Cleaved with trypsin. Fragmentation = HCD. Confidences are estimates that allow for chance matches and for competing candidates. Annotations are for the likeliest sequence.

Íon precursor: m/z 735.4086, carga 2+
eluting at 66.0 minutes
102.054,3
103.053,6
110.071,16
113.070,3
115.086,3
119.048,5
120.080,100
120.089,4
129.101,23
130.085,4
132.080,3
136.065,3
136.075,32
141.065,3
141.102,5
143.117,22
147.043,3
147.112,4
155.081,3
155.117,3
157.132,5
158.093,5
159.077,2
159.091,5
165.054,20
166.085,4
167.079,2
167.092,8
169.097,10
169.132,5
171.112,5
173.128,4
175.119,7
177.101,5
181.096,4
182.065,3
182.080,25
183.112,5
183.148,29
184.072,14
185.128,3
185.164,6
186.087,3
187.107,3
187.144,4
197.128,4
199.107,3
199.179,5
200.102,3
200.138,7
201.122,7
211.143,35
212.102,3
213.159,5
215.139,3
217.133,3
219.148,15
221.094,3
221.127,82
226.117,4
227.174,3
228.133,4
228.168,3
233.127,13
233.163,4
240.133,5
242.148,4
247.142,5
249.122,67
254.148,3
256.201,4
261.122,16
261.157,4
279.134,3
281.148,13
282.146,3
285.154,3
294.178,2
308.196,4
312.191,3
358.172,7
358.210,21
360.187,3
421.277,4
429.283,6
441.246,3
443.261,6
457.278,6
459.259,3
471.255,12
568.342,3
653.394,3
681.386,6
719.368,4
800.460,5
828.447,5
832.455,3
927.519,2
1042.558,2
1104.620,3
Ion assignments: 182.080 y(1), 281.148 y(2), 249.122 b(2), 459.259 b(4), 719.368 b(6), 832.455 b(7), 441.246 b(4)-H2O, 221.127 a(2), 308.196 PLP internal, 358.172 PYP internal, 358.210 FIP internal, 421.277 PLPL internal, 457.278 PLFV internal, 471.255 IPYP internal, 568.342 PLPLF internal, 120.080 imm(F), 136.075 imm(Y)
Leading candidate: TFIPYPLPLFVY
Match probability: 99%
Modified residues: none | Calculated monoisotopic mass: 1468.8006 Da | Explained intensity: 44% | Bond coverage: 6 of 11 | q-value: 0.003 | Precursor neutral mass: 1468.803 Da | Residues whose order the peaks leave open: T1-F2, I3-P4, Y5-P6, P8-F10